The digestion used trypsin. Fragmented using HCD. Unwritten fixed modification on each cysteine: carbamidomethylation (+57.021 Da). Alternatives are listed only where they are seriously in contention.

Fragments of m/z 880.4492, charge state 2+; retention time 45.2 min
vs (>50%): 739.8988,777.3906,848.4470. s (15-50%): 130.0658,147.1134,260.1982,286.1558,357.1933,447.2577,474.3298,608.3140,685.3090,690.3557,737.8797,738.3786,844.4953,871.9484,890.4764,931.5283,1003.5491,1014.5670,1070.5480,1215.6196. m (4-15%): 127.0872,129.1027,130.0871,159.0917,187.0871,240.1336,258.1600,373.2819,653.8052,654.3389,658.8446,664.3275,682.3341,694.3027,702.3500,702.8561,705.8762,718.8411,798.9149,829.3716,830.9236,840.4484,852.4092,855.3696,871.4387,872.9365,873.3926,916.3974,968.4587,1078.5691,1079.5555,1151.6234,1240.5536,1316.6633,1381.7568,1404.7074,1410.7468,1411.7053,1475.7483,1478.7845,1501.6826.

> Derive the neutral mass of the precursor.
The expression (m/z − 1.00728) × 2 evaluates to 1758.884 Da.

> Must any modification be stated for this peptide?
Yes, the peptide is modified: oxidation on M7.

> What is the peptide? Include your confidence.
VWASTHM[Oxidation]SPSWTLLK (99%)

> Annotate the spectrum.
y1-H2O 129.1027
y1-NH3 130.0871
y1 147.1134
Imm-W 159.0917
a2 258.1600
y2 260.1982
b2 286.1558
b3 357.1933
y3 373.2819
y4 474.3298
y10^2 608.3140
a6 654.3389
y11^2 658.8446
b6-H2O 664.3275
b6 682.3341
b12-H2O^2 685.3090
b12^2 694.3027
y12^2 702.3500
y12^2 13C 702.8561
y13-CH4SO^2 705.8762
y13^2 737.8797
y13^2 13C 738.3786
y14-CH4SO^2 798.9149
b7 829.3716
y14^2 830.9236
y7 844.4953
precursor-CH4SO^2 848.4470
precursor-H2O^2 871.4387
precursor-NH3^2 871.9484
b8 916.3974
y8 931.5283
y9-CH4SO 1014.5670
y9 1078.5691
y10-CH4SO 1151.6234
y10 1215.6196
y11 1316.6633
y13-CH4SO 1410.7468